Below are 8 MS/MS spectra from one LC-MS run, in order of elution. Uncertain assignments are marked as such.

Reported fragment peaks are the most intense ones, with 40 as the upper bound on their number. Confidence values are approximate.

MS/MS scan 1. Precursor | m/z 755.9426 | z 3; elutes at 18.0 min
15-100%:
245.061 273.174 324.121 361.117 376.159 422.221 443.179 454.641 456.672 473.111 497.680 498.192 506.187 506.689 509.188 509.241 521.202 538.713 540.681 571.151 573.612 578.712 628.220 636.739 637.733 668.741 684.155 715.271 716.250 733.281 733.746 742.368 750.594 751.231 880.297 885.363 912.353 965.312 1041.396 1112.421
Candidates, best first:
- LC(cam)TNDEC(cam)TC(cam)AEENC(cam)SM(ox)QK, 90%
Theoretical neutral mass: 2264.8112 Da | Mass error: -2.3 ppm | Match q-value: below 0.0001 | Precursor neutral mass: 2264.806 Da | Residues whose order the peaks leave open: L1-E6, C7-T8, E12-C14, S15-K18
Peak labels:
361.12	internal C(cam)AE
456.67	y7(2+)
509.24	y4
521.20	y8(2+)
628.22	y10-17(2+)
636.74	y10(2+)
715.27	b6-18
716.25	b6-17
733.28	b6
880.30	y14-18(2+)
912.35	y7
1041.40	y8
1112.42	y9

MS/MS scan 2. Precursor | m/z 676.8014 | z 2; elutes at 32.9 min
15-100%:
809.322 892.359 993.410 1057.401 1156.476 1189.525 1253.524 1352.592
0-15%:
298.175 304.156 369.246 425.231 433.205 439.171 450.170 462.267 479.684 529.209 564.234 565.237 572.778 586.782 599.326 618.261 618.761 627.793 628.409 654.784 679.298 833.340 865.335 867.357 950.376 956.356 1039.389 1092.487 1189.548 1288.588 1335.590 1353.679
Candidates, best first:
- VPVTM(ox)MNMEER, 98%
Theoretical neutral mass: 1351.5934 Da | Mass error: -3.8 ppm | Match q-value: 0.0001 | Precursor neutral mass: 1351.588 Da | Residues whose order the peaks leave open: M6-N7, E10-R11
Peak labels:
298.18	internal PVT
304.16	y2
433.21	y3
529.21	y8(2+)
564.23	y4
618.26	y10-18(2+)
618.76	y10-17(2+)
809.32	y6
892.36	y7-64
956.36	y7
993.41	y8-64
1039.39	y8-18
1057.40	y8
1156.48	y9
1189.53	y10-64
1253.52	y10
1352.59	p

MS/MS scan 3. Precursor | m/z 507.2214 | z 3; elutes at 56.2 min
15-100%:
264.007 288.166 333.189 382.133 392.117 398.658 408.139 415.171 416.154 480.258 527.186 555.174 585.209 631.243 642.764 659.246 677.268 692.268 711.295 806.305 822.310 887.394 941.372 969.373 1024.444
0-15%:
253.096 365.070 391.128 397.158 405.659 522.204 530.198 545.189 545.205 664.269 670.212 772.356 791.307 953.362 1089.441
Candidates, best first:
- AFNYHDEYFWK, 95%
Theoretical neutral mass: 1518.6568 Da | Mass error: -9.5 ppm | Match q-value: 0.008 | Precursor neutral mass: 1518.642 Da | Residues whose order the peaks leave open: A1-Y4, E7-Y8, W10-K11
Peak labels:
333.19	y2
382.13	internal HDE
408.14	internal DEY
415.17	internal NYH
416.15	internal YHD
480.26	y3
530.20	internal NYHD
642.76	y9-17(2+)
772.36	y5
887.39	y6
1024.44	y7

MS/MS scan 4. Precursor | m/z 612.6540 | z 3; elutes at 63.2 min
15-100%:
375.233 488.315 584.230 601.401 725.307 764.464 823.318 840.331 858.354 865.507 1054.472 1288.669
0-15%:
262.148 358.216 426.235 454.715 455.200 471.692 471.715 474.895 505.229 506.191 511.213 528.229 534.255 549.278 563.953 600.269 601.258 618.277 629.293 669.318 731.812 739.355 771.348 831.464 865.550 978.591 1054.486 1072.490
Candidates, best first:
- QEKQDNDITYLILSR, 99%
Theoretical neutral mass: 1834.9425 Da | Mass error: -1.3 ppm | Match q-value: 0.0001 | Precursor neutral mass: 1834.940 Da | Residues whose order the peaks leave open: Q1-D5, N6-D7, S14-R15
Peak labels:
262.15	y2
375.23	y3
488.32	y4
528.23	b9-17(2+)
601.40	y5
618.28	b10(2+)
629.29	b5
725.31	b6-18
764.46	y6
840.33	b7-18
858.35	b7
865.51	y7
978.59	y8
1054.49	b9-18
1072.49	b9

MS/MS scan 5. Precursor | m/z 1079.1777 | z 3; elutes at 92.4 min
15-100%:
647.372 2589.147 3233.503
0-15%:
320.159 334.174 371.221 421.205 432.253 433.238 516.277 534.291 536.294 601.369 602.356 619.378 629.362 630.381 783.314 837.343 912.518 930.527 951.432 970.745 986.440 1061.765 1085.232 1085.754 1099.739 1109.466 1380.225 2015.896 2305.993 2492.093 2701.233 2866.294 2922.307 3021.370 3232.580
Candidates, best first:
- ITVGYIPSVGMAYYAEFALVETHC(cam)PM(ox)GSR, 40%
- ITVGYIPSVGM(ox)AYYAEFALVETHC(cam)PMGSR, 20%
Precursor neutral mass: 3234.511 Da
Peak labels for the leading candidate:
320.16	internal VGY
334.17	internal GYI
421.21	internal TVGY
516.28	b5-18
534.29	b5
619.38	a6
629.36	b6-18
647.37	b6
912.52	b9-18
930.53	b9
2305.99	y20
2492.09	y22
2589.15	y23
2922.31	y26
3021.37	y27

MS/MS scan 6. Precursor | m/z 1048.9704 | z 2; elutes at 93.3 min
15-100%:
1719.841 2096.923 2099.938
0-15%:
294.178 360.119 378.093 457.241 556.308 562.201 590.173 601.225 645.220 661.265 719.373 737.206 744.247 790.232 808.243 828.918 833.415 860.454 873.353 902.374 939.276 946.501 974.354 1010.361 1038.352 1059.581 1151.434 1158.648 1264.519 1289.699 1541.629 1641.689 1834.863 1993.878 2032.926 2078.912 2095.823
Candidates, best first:
- DM(ox)DPDM(ox)AMVLINYVYFK, 99%
Theoretical neutral mass: 2095.9305 Da | Mass error: -2.0 ppm | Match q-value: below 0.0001 | Precursor neutral mass: 2095.926 Da | Residues whose order the peaks leave open: D1-M2, P4-D5, F16-K17
Peak labels:
294.18	y2
360.12	internal M(ox)DP
378.09	b3
457.24	y3
556.31	y4
562.20	internal PDM(ox)AM
590.17	b5
661.27	internal PDM(ox)AMV
719.37	y5
737.21	b6
744.25	b7-64
790.23	b7-18
808.24	b7
833.42	y6
939.28	b8
946.50	y7
974.35	b9-64
1010.36	a9
1038.35	b9
1059.58	y8
1151.43	b10
1158.65	y9
1264.52	b11
1289.70	y10
1541.63	b13
1719.84	y14
1834.86	y15
2096.92	p

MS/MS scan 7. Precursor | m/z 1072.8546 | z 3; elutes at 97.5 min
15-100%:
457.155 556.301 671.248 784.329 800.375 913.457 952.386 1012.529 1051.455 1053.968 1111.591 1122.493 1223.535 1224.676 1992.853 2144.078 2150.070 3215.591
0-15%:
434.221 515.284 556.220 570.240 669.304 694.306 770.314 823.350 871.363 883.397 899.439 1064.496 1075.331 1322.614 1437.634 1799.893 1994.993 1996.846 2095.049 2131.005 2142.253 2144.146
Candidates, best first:
- LPMAGGAAMLVVLPDEDVDVTAVEEEMTGEK, 90%
Theoretical neutral mass: 3215.5288 Da | Mass error: +4.1 ppm | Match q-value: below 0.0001 | Precursor neutral mass: 3215.542 Da | Residues whose order the peaks leave open: L1-M9, P14-V18, E26-M27, T28-K31
Peak labels:
434.22	y4
457.16	internal PDED
556.22	internal PDEDV
671.25	internal PDEDVD
694.31	y6
800.38	b9
823.35	y7
913.46	b10
952.39	y8
1012.53	b11
1051.46	y9
1111.59	b12
1122.49	y10
1223.54	y11
1224.68	b13
1322.61	y12
1437.63	y13
1992.85	y18
2095.05	b21

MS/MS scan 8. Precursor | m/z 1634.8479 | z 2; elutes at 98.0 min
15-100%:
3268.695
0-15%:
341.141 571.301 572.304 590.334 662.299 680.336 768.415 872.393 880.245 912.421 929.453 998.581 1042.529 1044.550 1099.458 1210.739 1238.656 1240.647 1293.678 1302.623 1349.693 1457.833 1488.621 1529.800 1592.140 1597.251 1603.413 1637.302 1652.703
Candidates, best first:
- TENLIQETLPVGSLDSNTM(ox)LVLVNTIYFK, 60%
Precursor neutral mass: 3267.681 Da
Peak labels:
571.30	b5
912.42	b8-17
929.45	b8
1042.53	b9
1238.66	b11
1349.69	y24(2+)
3268.70	p

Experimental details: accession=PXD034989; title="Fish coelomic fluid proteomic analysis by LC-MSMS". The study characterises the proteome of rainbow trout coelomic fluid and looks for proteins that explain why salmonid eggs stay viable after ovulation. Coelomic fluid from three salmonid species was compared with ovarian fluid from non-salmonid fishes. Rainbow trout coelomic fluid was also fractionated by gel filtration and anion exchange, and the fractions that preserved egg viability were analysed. Proteolysis: trypsin. Which instrument? timsTOF Pro.